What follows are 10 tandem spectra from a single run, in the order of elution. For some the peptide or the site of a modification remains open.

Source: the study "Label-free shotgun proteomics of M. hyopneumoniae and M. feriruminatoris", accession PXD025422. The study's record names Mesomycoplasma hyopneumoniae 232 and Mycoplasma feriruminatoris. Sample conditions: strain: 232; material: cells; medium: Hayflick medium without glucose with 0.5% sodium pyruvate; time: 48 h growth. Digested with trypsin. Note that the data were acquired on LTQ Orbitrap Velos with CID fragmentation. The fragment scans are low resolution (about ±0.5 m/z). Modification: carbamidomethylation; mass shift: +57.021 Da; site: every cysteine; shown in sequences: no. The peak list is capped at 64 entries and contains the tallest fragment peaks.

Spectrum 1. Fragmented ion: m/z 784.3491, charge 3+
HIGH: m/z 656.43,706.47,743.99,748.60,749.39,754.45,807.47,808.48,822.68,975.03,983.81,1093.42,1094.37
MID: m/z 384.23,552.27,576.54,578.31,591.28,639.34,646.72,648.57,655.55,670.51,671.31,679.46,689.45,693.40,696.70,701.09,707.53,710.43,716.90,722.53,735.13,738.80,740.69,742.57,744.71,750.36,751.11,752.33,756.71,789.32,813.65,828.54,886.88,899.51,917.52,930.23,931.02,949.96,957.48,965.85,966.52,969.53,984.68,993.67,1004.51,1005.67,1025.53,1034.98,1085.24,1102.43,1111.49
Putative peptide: APNTPASGAN[+0.9840]GDGSMSQTQSGSTVK
P(correct): 0.60
Alternative assignments: APNTPASGANGDGSMSQTQSGSTVK at M+1 - 0.20
Identified fragments for the leading candidate:
- b9-H2O+, 749.39
- y8+, 807.47
- y7+, 706.47
- b15-H2O++, 656.43
- y15++, 735.13
- y6+, 578.31
- b4+, 384.23
- b9-H2O+ iso1, 750.36
- b6+, 552.27
- y9-H2O+, 917.52
- y22++, 1034.98
- y10-H2O+, 1004.51
- b13+, 1111.49
- y17++, 828.54
- b7+, 639.34

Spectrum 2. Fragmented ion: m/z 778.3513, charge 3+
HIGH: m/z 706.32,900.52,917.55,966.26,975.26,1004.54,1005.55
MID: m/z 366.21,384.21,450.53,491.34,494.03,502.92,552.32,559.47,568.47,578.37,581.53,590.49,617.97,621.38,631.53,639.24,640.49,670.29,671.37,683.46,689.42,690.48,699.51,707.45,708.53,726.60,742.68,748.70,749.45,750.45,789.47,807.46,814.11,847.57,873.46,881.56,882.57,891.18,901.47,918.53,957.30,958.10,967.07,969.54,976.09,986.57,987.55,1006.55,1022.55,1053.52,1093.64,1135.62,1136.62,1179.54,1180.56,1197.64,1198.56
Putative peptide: not identified

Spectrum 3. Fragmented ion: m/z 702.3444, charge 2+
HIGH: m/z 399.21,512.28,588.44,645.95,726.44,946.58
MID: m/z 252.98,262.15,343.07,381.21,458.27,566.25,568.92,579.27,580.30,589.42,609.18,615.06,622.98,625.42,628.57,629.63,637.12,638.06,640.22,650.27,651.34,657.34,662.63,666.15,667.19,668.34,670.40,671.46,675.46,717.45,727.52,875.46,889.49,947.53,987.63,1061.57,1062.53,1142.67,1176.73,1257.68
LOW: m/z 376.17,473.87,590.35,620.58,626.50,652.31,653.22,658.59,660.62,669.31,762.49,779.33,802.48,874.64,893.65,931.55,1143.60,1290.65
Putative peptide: LNN[+0.9840]DGYTLIHDK
P(correct): 0.60
Alternative assignments: LN[+0.9840]NDGYTLIHDK - 0.40
Identified fragments for the leading candidate:
- y11++, 645.95
- y8+, 946.58
- y6+, 726.44
- y3+, 399.21
- y4+, 512.28
- y9+, 1061.57
- y8+ iso1, 947.53
- y5+, 625.42
- y7+, 889.49
- y6+ iso1, 727.52
- y9+ iso1, 1062.53
- b4+, 458.27
- y2+, 262.15
- b3+, 343.07
- b10+, 1142.67
- y3-H2O+, 381.21
- a6+, 650.27
- b11+, 1257.68
- b8-NH3+, 875.46
- y5+ iso1, 626.50
- b7+, 779.33
- b10+ iso1, 1143.60
- y8++, 473.87
- y11+, 1290.65

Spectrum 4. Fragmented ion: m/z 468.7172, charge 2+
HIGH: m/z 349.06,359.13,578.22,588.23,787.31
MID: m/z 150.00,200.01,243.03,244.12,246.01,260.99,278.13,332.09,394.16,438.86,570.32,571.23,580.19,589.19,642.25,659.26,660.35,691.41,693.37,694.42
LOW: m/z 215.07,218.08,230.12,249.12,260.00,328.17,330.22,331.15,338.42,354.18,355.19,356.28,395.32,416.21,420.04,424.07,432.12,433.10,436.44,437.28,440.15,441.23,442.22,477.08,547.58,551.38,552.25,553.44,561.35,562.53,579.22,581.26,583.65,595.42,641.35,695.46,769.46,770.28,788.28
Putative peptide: NMITGAAQM
P(correct): 0.99
Identified fragments:
- b6+, 588.23
- b8+, 787.31
- y6+, 578.22
- y3+, 349.06
- b3+, 359.13
- b7+, 659.26
- b6-NH3+, 571.23
- b7-NH3+, 642.25
- y7+, 691.41
- b2+, 246.01
- b7+ iso1, 660.35
- y2+, 278.13
- y1+, 150.00
- y3-NH3+, 332.09
- b6+ iso1, 589.19
- b6-H2O+, 570.32
- y2-NH3+, 260.99
- b8-NH3+, 770.28
- y5+, 477.08
- a2+, 218.08
- b8+ iso1, 788.28
- y6+ iso1, 579.22
- b7-H2O+, 641.35

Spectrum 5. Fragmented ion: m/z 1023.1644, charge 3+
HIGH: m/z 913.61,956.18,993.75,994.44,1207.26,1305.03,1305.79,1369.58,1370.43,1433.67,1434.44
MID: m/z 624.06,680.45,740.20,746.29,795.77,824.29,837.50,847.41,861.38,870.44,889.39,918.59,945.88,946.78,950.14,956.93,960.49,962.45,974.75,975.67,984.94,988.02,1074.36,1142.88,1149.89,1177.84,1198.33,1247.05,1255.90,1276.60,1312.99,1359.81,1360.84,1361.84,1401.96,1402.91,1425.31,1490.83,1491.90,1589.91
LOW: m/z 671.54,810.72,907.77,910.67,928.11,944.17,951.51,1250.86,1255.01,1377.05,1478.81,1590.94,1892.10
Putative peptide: LPVSYIFSHDSLMVGEDGPTHEPVEQLA
P(correct): 0.80
Identified fragments:
- b24++, 1305.03
- b26++, 1433.67
- b27+++, 993.75
- b26+++, 956.18
- b25++, 1369.58
- b14++, 795.77
- b17++ or y18-H2O++, 945.88
- y22++, 1198.33
- b15++, 824.29
- b13++, 746.29
- b8-H2O+, 889.39
- y14++, 740.20
- b11++, 624.06
- b12+, 1359.81
- b24+++, 870.44
- b12++, 680.45
- b14+, 1589.91
- b18++, 974.75
- b13+, 1490.83
- y14+, 1478.81
- b14+ iso1, 1590.94

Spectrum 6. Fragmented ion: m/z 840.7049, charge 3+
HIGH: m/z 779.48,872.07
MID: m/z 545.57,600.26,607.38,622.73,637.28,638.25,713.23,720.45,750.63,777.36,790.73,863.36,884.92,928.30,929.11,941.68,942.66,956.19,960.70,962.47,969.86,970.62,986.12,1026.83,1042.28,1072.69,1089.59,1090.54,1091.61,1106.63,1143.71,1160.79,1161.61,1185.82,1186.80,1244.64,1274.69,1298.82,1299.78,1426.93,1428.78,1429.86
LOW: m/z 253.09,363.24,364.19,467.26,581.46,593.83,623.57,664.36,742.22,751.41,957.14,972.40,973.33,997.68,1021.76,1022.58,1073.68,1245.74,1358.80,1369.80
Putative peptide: TNFWDLGQGPCGPCSEIYFDR at M+1
P(correct): 0.90
Identified fragments:
- y15++, 872.07
- y13++, 779.48
- y17++, 986.12
- y8+, 1089.59
- y16++, 928.30
- y8++, 545.57
- b17++, 960.70
- b8+, 962.47
- y4+, 600.26
- y9+, 1186.80
- b6+, 777.36
- y19-H2O++, 1143.71
- y10++, 622.73
- y5+, 713.23
- b19-H2O++, 1106.63
- b18++, 1042.28
- b5+, 664.36
- y9++, 593.83
- b3+, 363.24

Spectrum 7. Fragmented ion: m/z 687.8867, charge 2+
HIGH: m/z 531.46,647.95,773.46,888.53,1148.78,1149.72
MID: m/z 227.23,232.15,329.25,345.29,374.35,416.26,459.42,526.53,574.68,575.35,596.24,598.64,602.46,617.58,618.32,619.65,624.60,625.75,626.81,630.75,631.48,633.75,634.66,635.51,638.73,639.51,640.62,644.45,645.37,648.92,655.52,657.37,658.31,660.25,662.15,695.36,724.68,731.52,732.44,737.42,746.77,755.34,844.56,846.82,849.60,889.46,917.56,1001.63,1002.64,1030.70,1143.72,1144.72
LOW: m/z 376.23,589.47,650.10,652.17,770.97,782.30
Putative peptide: IIFIDELDAIGR
P(correct): 0.99
Identified fragments:
- y10+, 1148.78
- y8+, 888.53
- y10+ iso1, 1149.72
- y5+, 531.46
- y7+, 773.46
- y9+, 1001.63
- y6+, 644.45
- y8+ iso1, 889.46
- b3+, 374.35
- b9+, 1030.70
- y4+, 416.26
- b10+, 1143.72
- y9+ iso1, 1002.64
- b7+, 844.56
- b2+, 227.23
- b6+, 731.52
- b10+ iso1, 1144.72
- y2+, 232.15
- y11++, 631.48
- a4+, 459.42
- y6+ iso1, 645.37
- y3+, 345.29
- b5+, 602.46

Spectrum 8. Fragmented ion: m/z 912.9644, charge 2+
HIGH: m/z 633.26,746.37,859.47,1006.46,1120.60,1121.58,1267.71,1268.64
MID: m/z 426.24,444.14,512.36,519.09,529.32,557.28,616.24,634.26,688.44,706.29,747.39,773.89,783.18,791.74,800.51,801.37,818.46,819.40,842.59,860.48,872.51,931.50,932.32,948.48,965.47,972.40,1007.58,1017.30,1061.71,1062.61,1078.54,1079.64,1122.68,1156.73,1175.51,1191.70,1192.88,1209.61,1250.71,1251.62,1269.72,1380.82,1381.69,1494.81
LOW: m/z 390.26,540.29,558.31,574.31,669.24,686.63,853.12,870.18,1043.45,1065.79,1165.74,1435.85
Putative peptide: IESNIFNFIINENEK at M+1
P(correct): 0.99
Identified fragments:
- y10+, 1267.71
- y6+, 746.37
- y5+, 633.26
- y7+, 859.47
- y10+ iso1, 1268.64
- y9+, 1120.60
- y8+, 1006.46
- y9+ iso1, 1121.58
- y7+ iso1, 860.48
- y8+ iso1, 1007.58
- y6+ iso1, 747.39
- y5+ iso1, 634.26
- b10+, 1191.70
- y4+, 519.09
- b10+ iso1, 1192.88
- b5+, 557.28
- b8+, 965.47
- b7+, 818.46
- b9+, 1078.54
- a5+, 529.32
- b4-H2O+, 426.24
- b8-NH3+, 948.48
- b9+ iso1, 1079.64
- y5-NH3+, 616.24
- y11+, 1380.82
- b4+, 444.14
- y11+ iso1, 1381.69
- y12+, 1494.81
- y3+, 390.26
- b5-NH3+, 540.29

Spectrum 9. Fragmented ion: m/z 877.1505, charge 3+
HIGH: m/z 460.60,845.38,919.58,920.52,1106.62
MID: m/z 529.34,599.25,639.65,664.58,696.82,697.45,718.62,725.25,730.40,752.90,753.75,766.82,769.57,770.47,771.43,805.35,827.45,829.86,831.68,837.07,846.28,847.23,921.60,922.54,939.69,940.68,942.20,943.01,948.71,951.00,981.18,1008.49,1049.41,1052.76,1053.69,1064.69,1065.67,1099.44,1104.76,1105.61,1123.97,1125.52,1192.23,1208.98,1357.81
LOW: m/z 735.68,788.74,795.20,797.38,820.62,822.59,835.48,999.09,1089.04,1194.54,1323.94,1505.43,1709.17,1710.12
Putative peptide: LVSIGEAVGIIAAQSIGEPGTQLTM[+15.9949]R at M+2
P(correct): 0.60
Alternative assignments: LVSIGEAVGIIAAQSIGEP[+15.9949]GTQLTMR at M+2 - 0.10; LVSIGEAVGIIAAQSIGEPGTQ[+0.9840]LTM[+15.9949]R at M+1 - 0.10; LVSIGEAVGIIAAQ[+0.9840]SIGEPGTQLTM[+15.9949]R at M+1 - 0.10
Identified fragments for the leading candidate:
- y8+, 919.58
- y8+ iso1, 920.52
- y16++, 845.38
- y8++, 460.60
- y10+, 1105.61
- y5+, 664.58
- y14++ or b16-H2O++, 752.90
- b8+, 769.57
- b10+, 939.69
- b6+, 599.25
- b11+, 1052.76
- y15++, 788.74
- y7+, 822.59
- b18+ iso1, 1710.12
- b18+, 1709.17

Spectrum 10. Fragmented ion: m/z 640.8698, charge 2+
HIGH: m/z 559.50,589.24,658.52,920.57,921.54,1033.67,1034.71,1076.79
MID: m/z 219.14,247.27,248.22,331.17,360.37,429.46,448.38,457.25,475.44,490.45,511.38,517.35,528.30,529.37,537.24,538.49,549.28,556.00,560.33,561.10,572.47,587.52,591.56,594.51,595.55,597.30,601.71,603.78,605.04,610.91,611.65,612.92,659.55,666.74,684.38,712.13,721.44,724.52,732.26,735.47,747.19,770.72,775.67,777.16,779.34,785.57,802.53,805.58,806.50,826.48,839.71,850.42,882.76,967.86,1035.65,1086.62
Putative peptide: VFLDFVELLGK at M+1
P(correct): 0.99
Identified fragments:
- y9+, 1033.67
- y5+, 559.50
- y8+, 920.57
- y6+, 658.52
- y8+ iso1, 921.54
- b9+, 1076.79
- b2+, 247.27
- b4+, 475.44
- y6+ iso1, 659.55
- b6+, 721.44
- y5+ iso1, 560.33
- y9++, 517.35
- b3+, 360.37
- y7+, 805.58
- b4-H2O+, 457.25